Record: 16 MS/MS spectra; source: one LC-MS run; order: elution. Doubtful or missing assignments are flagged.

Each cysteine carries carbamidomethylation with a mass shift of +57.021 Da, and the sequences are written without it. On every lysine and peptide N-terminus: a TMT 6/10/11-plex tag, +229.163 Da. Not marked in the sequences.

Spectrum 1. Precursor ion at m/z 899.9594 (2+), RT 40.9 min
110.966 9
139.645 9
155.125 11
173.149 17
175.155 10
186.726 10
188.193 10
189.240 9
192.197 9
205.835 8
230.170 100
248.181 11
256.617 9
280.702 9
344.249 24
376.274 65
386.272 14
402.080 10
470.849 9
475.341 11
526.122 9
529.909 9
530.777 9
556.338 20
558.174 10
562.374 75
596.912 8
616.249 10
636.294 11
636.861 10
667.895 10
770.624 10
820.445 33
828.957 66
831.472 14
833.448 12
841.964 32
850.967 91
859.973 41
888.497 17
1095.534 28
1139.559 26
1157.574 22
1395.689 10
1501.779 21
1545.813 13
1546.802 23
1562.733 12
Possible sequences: {"RTS[+79.9663]QEGPGDSVK": "75%", "RT[+79.9663]SQEGPGDSVK": "20%"}
Observed mass: 1797.904 Da
Labelled peaks (top candidate): 230.17 (intact tag) | 376.27 (y1) | 386.27 (b1) | 475.34 (y2) | 556.34 (b3-H3PO4) | 562.37 (y3) | 831.47 (y6) | 850.97 (precursor-H3PO4++) | 888.50 (y7) | 1139.56 (b9-H3PO4)

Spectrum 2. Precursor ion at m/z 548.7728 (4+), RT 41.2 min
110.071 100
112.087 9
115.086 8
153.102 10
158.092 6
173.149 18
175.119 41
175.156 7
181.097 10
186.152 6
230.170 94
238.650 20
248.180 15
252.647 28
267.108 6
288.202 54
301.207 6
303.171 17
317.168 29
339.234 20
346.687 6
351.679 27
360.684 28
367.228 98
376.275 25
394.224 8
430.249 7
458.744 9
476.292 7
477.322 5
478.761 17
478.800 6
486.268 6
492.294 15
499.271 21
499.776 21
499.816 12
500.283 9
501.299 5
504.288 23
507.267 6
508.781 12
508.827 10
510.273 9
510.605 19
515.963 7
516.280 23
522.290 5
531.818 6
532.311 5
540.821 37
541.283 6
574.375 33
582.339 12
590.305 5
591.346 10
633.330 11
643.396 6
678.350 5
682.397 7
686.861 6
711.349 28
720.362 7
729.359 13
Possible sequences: {"HHESIT[+79.9663]PPSRS[+79.9663]PTK": "70%", "HHES[+79.9663]ITPPSRS[+79.9663]PTK": "15%", "HHESIT[+79.9663]PPS[+79.9663]RSPTK": "10%"}
Observed mass: 2191.062 Da
Labelled peaks (top candidate): 110.07 (H immonium) | 112.09 (R-NH3 immonium) | 230.17 (intact tag) | 252.65 (b2++) | 267.11 (HE internal) | 317.17 (b3++) | 339.23 (a1) | 351.68 (b4-H2O++) | 360.68 (b4++) | 367.23 (b1) | 376.28 (y1) | 458.74 (b6-H3PO4++) | 476.29 (a2) | 477.32 (y2) | 492.29 (y7-H3PO4++) | 504.29 (b2) | 507.27 (b7-H3PO4++) | 540.82 (y8-H3PO4++) | 541.28 (y7++) | 574.38 (y3) | 633.33 (b3) | 643.40 (y4-H3PO4) | 720.36 (b4)

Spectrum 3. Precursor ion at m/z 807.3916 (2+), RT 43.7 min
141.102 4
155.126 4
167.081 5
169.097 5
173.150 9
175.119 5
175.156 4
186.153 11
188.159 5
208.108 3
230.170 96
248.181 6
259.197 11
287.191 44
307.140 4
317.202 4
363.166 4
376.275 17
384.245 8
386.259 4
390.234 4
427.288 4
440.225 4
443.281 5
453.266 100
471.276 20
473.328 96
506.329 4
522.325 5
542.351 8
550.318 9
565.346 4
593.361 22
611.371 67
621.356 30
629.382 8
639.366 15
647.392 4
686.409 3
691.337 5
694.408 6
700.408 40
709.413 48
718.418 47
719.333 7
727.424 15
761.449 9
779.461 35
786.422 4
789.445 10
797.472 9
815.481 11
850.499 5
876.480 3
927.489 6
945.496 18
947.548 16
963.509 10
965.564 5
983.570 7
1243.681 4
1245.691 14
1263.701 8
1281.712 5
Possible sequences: {"GPS[+79.9663]PAPASS[+79.9663]PK": "98%"}
Observed mass: 1612.769 Da
Labelled peaks: 141.10 (PA-CO internal) | 169.10 (PA internal) | 230.17 (intact tag) | 259.20 (a1) | 287.19 (b1) | 376.28 (y1) | 384.25 (b2) | 453.27 (b3-H3PO4) | 473.33 (y2) | 542.35 (y3-H3PO4) | 550.32 (b4-H3PO4) | 621.36 (b5-H3PO4) | 629.38 (y4-H3PO4) | 691.34 (a5) | 719.33 (b5) | 789.45 (b7-H3PO4) | 797.47 (y6-H3PO4) | 876.48 (b8-H3PO4) | 965.56 (y8-H3PO4)

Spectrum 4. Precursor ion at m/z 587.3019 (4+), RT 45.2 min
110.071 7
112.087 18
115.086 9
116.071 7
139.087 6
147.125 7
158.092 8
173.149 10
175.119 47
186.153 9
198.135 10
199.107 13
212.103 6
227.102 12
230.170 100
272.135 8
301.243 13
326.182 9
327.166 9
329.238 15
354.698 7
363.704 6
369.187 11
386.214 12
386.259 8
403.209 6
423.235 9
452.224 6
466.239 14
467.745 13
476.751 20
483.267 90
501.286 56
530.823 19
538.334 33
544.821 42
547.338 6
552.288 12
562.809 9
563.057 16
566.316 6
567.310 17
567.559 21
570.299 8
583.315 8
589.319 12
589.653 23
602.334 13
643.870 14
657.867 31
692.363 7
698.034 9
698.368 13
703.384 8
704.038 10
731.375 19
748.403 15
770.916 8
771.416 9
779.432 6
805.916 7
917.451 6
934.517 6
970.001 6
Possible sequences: {"VGDTEKPEPERS[+79.9663]PPNR": "99%"}
Observed mass: 2345.178 Da
Labelled peaks: 112.09 (R-NH3 immonium) | 158.09 (y1-NH3) | 175.12 (y1) | 199.11 (PE-CO internal) | 212.10 (PN internal) | 227.10 (PE internal) | 230.17 (intact tag) | 272.14 (y2-NH3) | 301.24 (a1) | 329.24 (b1) | 354.70 (y6-H3PO4++) | 369.19 (y3-NH3) | 386.21 (y3) | 386.26 (b2) | 466.24 (y4-NH3) | 467.75 (y8-H3PO4++) | 483.27 (y4) | 501.29 (b3) | 544.82 (b6++) | 552.29 (y5-H3PO4) | 562.81 (precursor-H3PO4++++) | 563.06 (precursor-H3PO4++++ M+1) | 566.32 (b11+++) | 602.33 (b4) | 657.87 (b8++) | 703.38 (a5) | 731.38 (b5) | 770.92 (b10++) | 771.42 (b10++ M+1)

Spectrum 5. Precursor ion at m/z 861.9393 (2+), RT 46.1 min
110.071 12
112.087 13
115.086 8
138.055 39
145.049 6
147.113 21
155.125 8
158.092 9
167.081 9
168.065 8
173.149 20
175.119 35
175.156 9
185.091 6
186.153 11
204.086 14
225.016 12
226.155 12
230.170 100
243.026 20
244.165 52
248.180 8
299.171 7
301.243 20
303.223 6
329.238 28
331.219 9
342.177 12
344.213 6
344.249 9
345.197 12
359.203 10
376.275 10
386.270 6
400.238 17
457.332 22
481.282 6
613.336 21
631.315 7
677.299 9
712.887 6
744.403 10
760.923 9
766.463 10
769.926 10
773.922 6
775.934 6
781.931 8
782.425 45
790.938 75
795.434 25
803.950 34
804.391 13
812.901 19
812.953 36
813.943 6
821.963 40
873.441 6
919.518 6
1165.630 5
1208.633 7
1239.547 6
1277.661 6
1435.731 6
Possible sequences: {"TS[+79.9663]PVREIGQSPSR": "99%"}
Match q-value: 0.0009
Observed mass: 1721.864 Da
Labelled peaks: 112.09 (R-NH3 immonium) | 158.09 (y1-NH3) | 175.12 (y1) | 230.17 (intact tag) | 303.22 (a1) | 331.22 (b1) | 342.18 (y3-NH3) | 359.20 (y3) | 400.24 (b2-H3PO4) | 613.34 (y11++) | 631.32 (y6) | 744.40 (y7) | 812.95 (precursor-H3PO4++) | 873.44 (y8) | 1208.63 (y11-NH3)

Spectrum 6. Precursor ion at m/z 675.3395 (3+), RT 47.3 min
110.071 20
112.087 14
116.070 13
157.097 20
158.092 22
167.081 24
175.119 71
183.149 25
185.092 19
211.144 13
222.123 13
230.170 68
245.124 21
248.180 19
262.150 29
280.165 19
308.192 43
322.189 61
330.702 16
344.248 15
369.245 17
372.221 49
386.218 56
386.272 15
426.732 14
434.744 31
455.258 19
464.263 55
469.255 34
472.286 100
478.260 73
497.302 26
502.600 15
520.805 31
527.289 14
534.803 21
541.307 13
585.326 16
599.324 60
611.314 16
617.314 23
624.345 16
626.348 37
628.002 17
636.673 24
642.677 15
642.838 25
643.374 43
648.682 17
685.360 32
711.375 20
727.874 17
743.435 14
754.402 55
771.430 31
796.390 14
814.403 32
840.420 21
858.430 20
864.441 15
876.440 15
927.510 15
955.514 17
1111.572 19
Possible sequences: {"RQEQPSIESTS[+79.9663]PISR": "95%"}
Observed mass: 2022.997 Da
Labelled peaks: 112.09 (R-NH3 immonium) | 157.10 (PS-CO internal) | 158.09 (y1-NH3) | 167.08 (PS-H2O internal) | 175.12 (y1) | 183.15 (PI-CO internal) | 185.09 (PS internal) | 211.14 (PI internal) | 230.17 (intact tag) | 245.12 (y2-NH3) | 262.15 (y2) | 322.19 (b3++) | 386.22 (b4++) | 386.27 (b1) | 434.74 (b5++) | 455.26 (y4-NH3) | 469.26 (b6-H2O++) | 472.29 (y4) | 478.26 (b6++) | 497.30 (b2-NH3) | 534.80 (b7++) | 541.31 (y5-H3PO4) | 599.32 (b8++) | 626.35 (b3-NH3) | 642.68 (precursor-H3PO4+++) | 642.84 (b9++) | 643.37 (b3) | 727.87 (b11-H3PO4++) | 743.44 (a4) | 754.40 (b4-NH3) | 771.43 (b4) | 858.43 (y8-H3PO4) | 955.51 (b6)

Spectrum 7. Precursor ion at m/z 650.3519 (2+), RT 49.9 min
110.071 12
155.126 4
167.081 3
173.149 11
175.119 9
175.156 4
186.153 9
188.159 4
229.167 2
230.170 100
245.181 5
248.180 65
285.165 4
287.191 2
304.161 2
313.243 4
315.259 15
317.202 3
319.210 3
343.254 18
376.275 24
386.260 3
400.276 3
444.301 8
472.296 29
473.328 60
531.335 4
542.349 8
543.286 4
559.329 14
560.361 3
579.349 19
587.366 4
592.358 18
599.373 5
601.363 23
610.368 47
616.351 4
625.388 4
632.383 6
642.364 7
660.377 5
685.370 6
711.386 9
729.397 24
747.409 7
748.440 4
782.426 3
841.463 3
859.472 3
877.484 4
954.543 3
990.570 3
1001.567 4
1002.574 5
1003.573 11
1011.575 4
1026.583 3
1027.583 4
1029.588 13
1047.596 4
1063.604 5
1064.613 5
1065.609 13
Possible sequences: {"LESTS[+79.9663]PK": "60%", "IESTS[+79.9663]PK": "35%"}
Observed mass: 1298.689 Da
Labelled peaks (top candidate): 230.17 (intact tag) | 315.26 (a1) | 343.25 (b1) | 376.28 (y1) | 444.30 (a2) | 472.30 (b2) | 473.33 (y2) | 531.34 (a3) | 542.35 (y3-H3PO4) | 559.33 (b3) | 601.36 (precursor-H3PO4++) | 632.38 (a4) | 642.36 (b4-H2O) | 660.38 (b4) | 729.40 (b5-H3PO4) | 859.47 (y6-H3PO4)

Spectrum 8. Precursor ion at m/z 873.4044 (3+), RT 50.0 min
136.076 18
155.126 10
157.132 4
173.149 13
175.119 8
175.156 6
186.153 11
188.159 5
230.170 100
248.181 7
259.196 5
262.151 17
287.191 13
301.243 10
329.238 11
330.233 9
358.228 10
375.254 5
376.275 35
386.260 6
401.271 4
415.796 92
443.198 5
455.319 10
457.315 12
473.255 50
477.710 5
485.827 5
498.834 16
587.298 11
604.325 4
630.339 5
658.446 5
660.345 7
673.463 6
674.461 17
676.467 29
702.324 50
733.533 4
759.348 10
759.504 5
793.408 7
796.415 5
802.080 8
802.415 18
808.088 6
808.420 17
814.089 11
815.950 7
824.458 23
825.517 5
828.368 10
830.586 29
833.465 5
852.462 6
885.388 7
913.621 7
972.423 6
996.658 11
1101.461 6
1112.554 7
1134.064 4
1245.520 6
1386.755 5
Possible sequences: {"GADNDGS[+79.9663]GSESGYTT[+79.9663]PKK": "70%", "GADNDGSGS[+79.9663]ESGYTT[+79.9663]PKK": "10%", "GADNDGSGSESGYT[+79.9663]T[+79.9663]PKK": "5%", "GADNDGSGSES[+79.9663]GYTT[+79.9663]PKK": "5%"}
Observed mass: 2617.191 Da
Labelled peaks (top candidate): 136.08 (Y immonium) | 230.17 (intact tag) | 259.20 (a1) | 287.19 (b1) | 330.23 (a2) | 358.23 (b2) | 376.28 (y1) | 415.80 (y3++) | 455.32 (PK internal) | 457.32 (y4-H3PO4++) | 473.26 (b3) | 587.30 (b4) | 702.32 (b5) | 733.53 (y2) | 759.35 (b6) | 828.37 (b7-H3PO4) | 830.59 (y3) | 885.39 (b8-H3PO4) | 913.62 (y4-H3PO4) | 972.42 (b9-H3PO4) | 1101.46 (b10-H3PO4) | 1245.52 (b12-H3PO4)

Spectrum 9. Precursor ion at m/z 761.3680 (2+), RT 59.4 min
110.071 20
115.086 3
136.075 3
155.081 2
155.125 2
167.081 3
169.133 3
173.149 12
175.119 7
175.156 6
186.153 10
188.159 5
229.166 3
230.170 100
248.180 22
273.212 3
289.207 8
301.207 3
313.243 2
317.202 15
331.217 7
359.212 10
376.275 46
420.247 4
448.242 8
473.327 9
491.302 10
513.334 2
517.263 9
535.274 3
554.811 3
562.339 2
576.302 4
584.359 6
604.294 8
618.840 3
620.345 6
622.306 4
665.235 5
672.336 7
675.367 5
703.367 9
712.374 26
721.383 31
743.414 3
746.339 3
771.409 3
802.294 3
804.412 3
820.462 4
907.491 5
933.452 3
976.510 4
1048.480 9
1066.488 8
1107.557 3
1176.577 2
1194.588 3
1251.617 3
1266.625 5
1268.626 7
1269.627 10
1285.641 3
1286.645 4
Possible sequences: {"SMS[+79.9663]SVTEDK": "65%", "SMSS[+79.9663]VTEDK": "30%"}
Observed mass: 1520.721 Da
Labelled peaks (top candidate): 230.17 (intact tag) | 289.21 (a1) | 317.20 (b1) | 376.28 (y1) | 420.25 (a2) | 448.24 (b2) | 491.30 (y2) | 517.26 (b3-H3PO4) | 604.29 (b4-H3PO4) | 620.35 (y3) | 703.37 (b5-H3PO4) | 712.37 (precursor-H3PO4++) | 804.41 (b6-H3PO4) | 820.46 (y5) | 907.49 (y6) | 933.45 (b7-H3PO4) | 976.51 (y7-H3PO4) | 1048.48 (b8-H3PO4) | 1107.56 (y8-H3PO4)

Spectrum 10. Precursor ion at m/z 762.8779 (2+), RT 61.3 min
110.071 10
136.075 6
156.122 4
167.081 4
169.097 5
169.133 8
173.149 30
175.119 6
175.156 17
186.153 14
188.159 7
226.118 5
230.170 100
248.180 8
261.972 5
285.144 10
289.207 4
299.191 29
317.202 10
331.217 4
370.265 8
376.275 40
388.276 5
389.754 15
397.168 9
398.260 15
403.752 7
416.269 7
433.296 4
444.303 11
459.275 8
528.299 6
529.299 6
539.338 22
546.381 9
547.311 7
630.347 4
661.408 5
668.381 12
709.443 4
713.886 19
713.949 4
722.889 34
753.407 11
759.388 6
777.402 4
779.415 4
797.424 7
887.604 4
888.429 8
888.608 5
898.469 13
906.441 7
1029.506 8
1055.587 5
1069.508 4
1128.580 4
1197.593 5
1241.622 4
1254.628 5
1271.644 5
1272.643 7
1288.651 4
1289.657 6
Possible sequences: {"S[+79.9663]VMTEEYK": "99%"}
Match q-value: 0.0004
Observed mass: 1523.741 Da
Labelled peaks: 136.08 (Y immonium) | 230.17 (intact tag) | 376.28 (y1) | 397.17 (b1) | 398.26 (b2-H3PO4) | 529.30 (b3-H3PO4) | 539.34 (y2) | 630.35 (b4-H3PO4) | 668.38 (y3) | 713.89 (precursor-H3PO4++) | 759.39 (b5-H3PO4) | 779.42 (y4-H2O) | 797.42 (y4) | 888.43 (b6-H3PO4) | 898.47 (y5) | 1029.51 (y6) | 1128.58 (y7)

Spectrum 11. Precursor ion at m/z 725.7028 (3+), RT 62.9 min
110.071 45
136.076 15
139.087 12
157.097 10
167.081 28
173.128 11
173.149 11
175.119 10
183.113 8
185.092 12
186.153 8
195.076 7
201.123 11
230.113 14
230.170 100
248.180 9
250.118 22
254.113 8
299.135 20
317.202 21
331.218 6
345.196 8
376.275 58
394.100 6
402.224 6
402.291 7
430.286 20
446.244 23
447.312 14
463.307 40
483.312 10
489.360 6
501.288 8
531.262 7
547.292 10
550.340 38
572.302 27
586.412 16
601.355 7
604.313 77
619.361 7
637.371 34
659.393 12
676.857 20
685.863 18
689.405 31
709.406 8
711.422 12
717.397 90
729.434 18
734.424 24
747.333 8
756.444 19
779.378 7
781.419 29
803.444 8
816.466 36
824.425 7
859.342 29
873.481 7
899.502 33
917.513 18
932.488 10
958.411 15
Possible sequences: {"DGVY[+79.9663]DVPLHNPPDAK": "95%"}
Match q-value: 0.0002
Observed mass: 2174.087 Da
Labelled peaks: 110.07 (H immonium) | 136.08 (Y immonium) | 230.17 (intact tag) | 317.20 (a1) | 345.20 (b1) | 376.28 (y1) | 430.29 (y2-NH3) | 447.31 (y2) | 501.29 (b3) | 659.39 (y4) | 756.44 (y5) | 859.34 (b5) | 958.41 (b6)
Probably mixed in: TDTGIVTVEQS[+79.9663]PSSSK (3+), giving 446.24 (b2) | 463.31 (y2) | 547.29 (b3) | 550.34 (y3) | 604.31 (b4) | 637.37 (y4) | 717.40 (b5) | 734.42 (y5) | 816.47 (b6) | 917.51 (b7)

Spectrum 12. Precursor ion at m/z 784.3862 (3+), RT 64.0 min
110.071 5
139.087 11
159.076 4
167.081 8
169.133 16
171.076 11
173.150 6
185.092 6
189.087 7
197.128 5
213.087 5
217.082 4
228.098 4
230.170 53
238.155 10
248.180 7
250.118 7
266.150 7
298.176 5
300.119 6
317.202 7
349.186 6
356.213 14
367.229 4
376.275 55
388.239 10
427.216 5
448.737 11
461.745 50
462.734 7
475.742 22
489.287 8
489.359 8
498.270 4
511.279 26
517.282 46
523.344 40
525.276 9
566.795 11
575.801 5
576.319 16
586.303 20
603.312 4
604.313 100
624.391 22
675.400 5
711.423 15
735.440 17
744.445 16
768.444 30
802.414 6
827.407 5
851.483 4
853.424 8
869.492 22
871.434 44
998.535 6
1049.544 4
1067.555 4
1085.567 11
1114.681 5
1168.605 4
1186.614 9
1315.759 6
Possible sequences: {"SAESPTS[+79.9663]PVTSETGSTFK": "95%"}
Observed mass: 2350.137 Da
Labelled peaks: 159.08 (TG internal) | 167.08 (SP-H2O internal) | 169.13 (PV-CO internal) | 171.08 (TS-H2O internal) | 185.09 (SP internal) | 189.09 (TS internal) | 197.13 (PV internal) | 217.08 (ES internal) | 230.17 (intact tag) | 298.18 (PVT internal) | 317.20 (b1) | 356.21 (y4++) | 376.28 (y1) | 388.24 (b2) | 489.29 (a3) | 517.28 (b3) | 523.34 (y2) | 576.32 (a4) | 586.30 (b4-H2O) | 604.31 (b4) | 624.39 (y3) | 711.42 (y4) | 768.44 (y5) | 802.41 (b6) | 851.48 (y6-H2O) | 869.49 (y6) | 871.43 (b7-H3PO4) | 998.54 (y7) | 1067.56 (b9-H3PO4) | 1085.57 (y8) | 1168.61 (b10-H3PO4) | 1186.61 (y9)

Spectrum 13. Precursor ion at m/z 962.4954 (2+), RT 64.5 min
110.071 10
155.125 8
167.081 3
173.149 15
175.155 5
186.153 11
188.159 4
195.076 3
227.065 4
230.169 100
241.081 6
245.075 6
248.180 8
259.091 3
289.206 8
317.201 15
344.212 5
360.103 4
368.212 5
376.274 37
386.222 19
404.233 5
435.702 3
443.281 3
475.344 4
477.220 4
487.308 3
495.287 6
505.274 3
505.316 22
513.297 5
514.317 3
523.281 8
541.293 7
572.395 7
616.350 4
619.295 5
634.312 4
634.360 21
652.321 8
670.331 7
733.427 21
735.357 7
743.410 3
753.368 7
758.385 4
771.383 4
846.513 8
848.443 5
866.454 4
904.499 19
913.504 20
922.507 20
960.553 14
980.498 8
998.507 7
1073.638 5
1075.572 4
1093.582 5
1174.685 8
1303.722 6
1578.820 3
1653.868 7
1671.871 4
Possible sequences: {"SSHET[+79.9663]LNIVEEK": "60%", "SS[+79.9663]HETLNIVEEK": "40%"}
Observed mass: 1922.976 Da
Labelled peaks (top candidate): 110.07 (H immonium) | 230.17 (intact tag) | 241.08 (EE-H2O internal) | 259.09 (EE internal) | 289.21 (a1) | 317.20 (b1) | 376.27 (y1) | 386.22 (b2-H2O) | 404.23 (b2) | 487.31 (y2-H2O) | 505.32 (y2) | 513.30 (a3) | 523.28 (b3-H2O) | 541.29 (b3) | 616.35 (y3-H2O) | 634.36 (y3) | 652.32 (b4-H2O) | 670.33 (b4) | 733.43 (y4) | 753.37 (b5-H3PO4) | 846.51 (y5) | 866.45 (b6-H3PO4) | 913.50 (precursor-H3PO4++) | 960.55 (y6) | 980.50 (b7-H3PO4) | 1073.64 (y7) | 1093.58 (b8-H3PO4)

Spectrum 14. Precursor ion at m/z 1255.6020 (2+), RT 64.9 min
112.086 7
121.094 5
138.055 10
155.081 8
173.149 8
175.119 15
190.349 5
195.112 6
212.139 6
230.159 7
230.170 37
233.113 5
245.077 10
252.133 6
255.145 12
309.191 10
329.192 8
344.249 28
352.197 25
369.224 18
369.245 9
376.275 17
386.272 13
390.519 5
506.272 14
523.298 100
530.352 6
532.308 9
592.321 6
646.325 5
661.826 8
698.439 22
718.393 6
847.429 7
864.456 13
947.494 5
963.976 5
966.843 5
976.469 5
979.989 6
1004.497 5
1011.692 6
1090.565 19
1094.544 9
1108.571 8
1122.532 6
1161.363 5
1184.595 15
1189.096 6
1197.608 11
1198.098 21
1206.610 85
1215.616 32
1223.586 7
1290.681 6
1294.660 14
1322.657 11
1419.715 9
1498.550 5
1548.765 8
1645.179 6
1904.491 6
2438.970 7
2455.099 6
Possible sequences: {"RYWEEETVPTTAGAS[+79.9663]PGPPR": "95%"}
Observed mass: 2509.189 Da
Labelled peaks: 112.09 (R-NH3 immonium) | 155.08 (PG internal) | 175.12 (y1) | 195.11 (PP internal) | 230.17 (intact tag) | 252.13 (PGP internal) | 255.15 (y2-NH3) | 352.20 (y3-NH3) | 369.22 (y3) | 386.27 (b1) | 506.27 (y5-NH3) | 523.30 (y5) | 532.31 (b2-NH3) | 592.32 (y6-H3PO4) | 718.39 (b3-NH3) | 847.43 (b4-NH3) | 864.46 (b4) | 976.47 (b5-NH3) | 1090.57 (y12-H3PO4) | 1094.54 (a6) | 1122.53 (b6) | 1206.61 (precursor-H3PO4++) | 1223.59 (b7) | 1290.68 (y14-H3PO4) | 1294.66 (a8) | 1322.66 (b8) | 1419.72 (b9) | 1548.77 (y16-H3PO4)

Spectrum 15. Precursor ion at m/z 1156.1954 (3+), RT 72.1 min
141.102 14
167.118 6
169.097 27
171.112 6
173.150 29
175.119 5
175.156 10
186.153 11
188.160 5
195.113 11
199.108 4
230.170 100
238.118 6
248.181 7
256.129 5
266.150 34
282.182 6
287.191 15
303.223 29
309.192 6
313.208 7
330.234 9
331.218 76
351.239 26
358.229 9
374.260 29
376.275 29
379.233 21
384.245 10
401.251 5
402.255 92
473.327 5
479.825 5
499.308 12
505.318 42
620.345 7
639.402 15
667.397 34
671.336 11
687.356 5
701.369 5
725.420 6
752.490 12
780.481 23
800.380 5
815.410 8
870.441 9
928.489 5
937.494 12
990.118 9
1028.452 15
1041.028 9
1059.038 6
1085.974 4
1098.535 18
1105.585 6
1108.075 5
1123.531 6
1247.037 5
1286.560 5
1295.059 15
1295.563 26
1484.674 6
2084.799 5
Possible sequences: {"TAPPALPTGYDS[+79.9663]EEEEESRPMSYDEK": "85%", "TAPPALPT[+79.9663]GYDSEEEEESRPMSYDEK": "5%", "TAPPALPTGYDSEEEEES[+79.9663]RPMSYDEK": "5%"}
Observed mass: 3465.564 Da
Labelled peaks (top candidate): 141.10 (AP-CO internal) | 167.12 (PP-CO internal) | 169.10 (AP internal) | 171.11 (PT-CO internal) | 195.11 (PP internal) | 199.11 (PT internal) | 230.17 (intact tag) | 238.12 (PTG-H2O internal) | 256.13 (PTG internal) | 266.15 (APP internal) | 282.18 (PAL internal) | 303.22 (a1) | 331.22 (b1) | 374.26 (a2) | 376.28 (y1) | 379.23 (PPAL internal) | 384.25 (b2-H2O) | 402.26 (b2) | 499.31 (b3) | 505.32 (y2) | 620.35 (y3) | 639.40 (a5) | 667.40 (b5) | 671.34 (y9++) | 752.49 (a6) | 780.48 (b6) | 800.38 (y11++) | 870.44 (y5) | 1028.45 (y15-H3PO4++) | 1085.97 (y16-H3PO4++) | 1098.54 (y7) | 1123.53 (precursor-H3PO4+++) | 1295.06 (y20-H3PO4++) | 1295.56 (y20-H3PO4++ M+1)

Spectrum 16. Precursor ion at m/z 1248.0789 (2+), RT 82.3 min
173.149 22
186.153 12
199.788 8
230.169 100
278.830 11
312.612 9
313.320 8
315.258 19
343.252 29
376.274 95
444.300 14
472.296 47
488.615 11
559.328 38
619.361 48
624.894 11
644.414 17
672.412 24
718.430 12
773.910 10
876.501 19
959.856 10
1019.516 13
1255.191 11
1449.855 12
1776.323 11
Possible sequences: {"LESLYS[+79.9663]DEEDESAVGADK": "95%"}
Observed mass: 2494.143 Da
Labelled peaks: 230.17 (intact tag) | 315.26 (a1) | 343.25 (b1) | 376.27 (y1) | 444.30 (a2) | 472.30 (b2) | 559.33 (b3) | 619.36 (y4) | 644.41 (a4) | 672.41 (b4) | 718.43 (y5) | 876.50 (y7) | 1019.52 (b7-H3PO4)

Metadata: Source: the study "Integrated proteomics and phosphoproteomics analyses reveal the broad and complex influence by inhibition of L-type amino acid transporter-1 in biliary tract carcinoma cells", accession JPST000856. The biological material was derived from Homo sapiens. Recorded for this sample: strain: HuCCT1; material: biliary tract cancer cells; extract: IMAC phosphopeptide enrichment. The digesting enzyme was trypsin. Measurements were performed with Q Exactive as the instrument.